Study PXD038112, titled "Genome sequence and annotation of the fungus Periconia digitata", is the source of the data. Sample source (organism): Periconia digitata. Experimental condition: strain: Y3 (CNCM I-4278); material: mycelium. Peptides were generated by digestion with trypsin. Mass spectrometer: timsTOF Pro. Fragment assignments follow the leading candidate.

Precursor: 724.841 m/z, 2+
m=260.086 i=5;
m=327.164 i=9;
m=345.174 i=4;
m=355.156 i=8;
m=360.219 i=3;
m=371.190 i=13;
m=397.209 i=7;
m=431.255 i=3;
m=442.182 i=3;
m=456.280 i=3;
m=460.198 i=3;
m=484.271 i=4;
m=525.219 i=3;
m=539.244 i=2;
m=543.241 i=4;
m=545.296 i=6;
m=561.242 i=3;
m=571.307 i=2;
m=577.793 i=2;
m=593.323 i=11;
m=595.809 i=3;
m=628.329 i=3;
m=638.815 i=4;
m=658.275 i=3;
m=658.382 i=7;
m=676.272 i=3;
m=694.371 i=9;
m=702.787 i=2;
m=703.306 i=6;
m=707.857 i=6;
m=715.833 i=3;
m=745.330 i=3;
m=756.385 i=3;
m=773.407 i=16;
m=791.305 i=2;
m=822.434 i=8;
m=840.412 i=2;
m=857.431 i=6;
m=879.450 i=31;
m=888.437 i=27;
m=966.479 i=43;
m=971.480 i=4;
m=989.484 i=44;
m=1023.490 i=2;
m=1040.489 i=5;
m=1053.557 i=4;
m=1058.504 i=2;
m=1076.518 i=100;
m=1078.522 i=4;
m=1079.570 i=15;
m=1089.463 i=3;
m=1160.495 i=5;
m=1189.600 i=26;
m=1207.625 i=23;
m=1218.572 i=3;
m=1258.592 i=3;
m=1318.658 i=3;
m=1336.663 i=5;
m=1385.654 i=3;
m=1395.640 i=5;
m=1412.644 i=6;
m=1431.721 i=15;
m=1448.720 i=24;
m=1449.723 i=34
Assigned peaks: [(260.086, "b3"), (355.156, "b4-H2O"), (360.219, "y4"), (431.255, "y5"), (442.182, "b5-H2O"), (460.198, "b5"), (543.241, "b6-H2O"), (545.296, "y6"), (561.242, "b6"), (638.815, "y13++"), (658.275, "b7-H2O"), (658.382, "y7"), (676.272, "b7"), (715.833, "parent-H2O++"), (756.385, "y8-NH3"), (773.407, "y8"), (791.305, "b8"), (888.437, "y9"), (971.480, "y10-H2O"), (989.484, "y10"), (1058.504, "y11-H2O"), (1076.518, "y11"), (1089.463, "b11"), (1160.495, "b12"), (1189.600, "y12"), (1258.592, "y13-H2O")]
Interpretation: GDSISTDDINAAAAK 0.99
Calculated monoisotopic mass: 1447.6791 Da
Matched intensity: 47%
Source protein: K Homology domain-containing protein (PDIGIT_LOCUS12129, A0A9W4XY36)
Residues: 57-71
Stretches of unproven order: G1-D2, A13-K15